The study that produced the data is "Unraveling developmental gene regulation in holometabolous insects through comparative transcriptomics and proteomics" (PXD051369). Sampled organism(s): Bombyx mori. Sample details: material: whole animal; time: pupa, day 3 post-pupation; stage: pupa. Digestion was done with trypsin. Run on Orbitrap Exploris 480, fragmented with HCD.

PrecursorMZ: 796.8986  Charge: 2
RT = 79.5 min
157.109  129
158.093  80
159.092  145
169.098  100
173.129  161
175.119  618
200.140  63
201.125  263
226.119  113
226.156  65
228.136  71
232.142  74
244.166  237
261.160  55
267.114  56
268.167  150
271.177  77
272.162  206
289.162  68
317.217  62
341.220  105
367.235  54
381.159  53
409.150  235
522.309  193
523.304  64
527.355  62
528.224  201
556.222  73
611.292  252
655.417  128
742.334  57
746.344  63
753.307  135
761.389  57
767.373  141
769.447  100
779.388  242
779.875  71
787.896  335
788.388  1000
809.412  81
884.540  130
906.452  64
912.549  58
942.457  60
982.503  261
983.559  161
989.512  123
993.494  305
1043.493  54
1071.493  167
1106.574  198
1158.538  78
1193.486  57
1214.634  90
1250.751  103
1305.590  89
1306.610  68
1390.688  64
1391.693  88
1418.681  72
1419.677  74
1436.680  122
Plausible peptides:
#1 RPQNDMSLESFIR - 99%
Chemical formula: C67H109N21O22S | Calculated mass: 1591.7777 Da | Mass error: +3.1 ppm | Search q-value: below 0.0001 | Source protein: Arf-GAP domain-containing protein (101740777, A0A8R2ASQ8) | Location: 108-120 | Taxon: Bombyx mori | Precursor neutral mass: 1591.783 Da | Order not fixed by the main ion series: P2-D5, S7-L8
Peak annotations: y1-H2O 157.109 | y1-NH3 158.093 | y1 175.119 | y2-NH3 271.177 | y4 522.309 | b5 611.292 | b6 742.334 | p-H2O++ 787.896 | p-NH3++ 788.388 | b8 942.457 | y8 982.503 | a9 1043.493 | b9 1071.493 | b10 1158.538 | b11 1305.590 | a12 1390.688 | a12 13C 1391.693 | b12 1418.681 | y12-NH3 1419.677 | y12 1436.680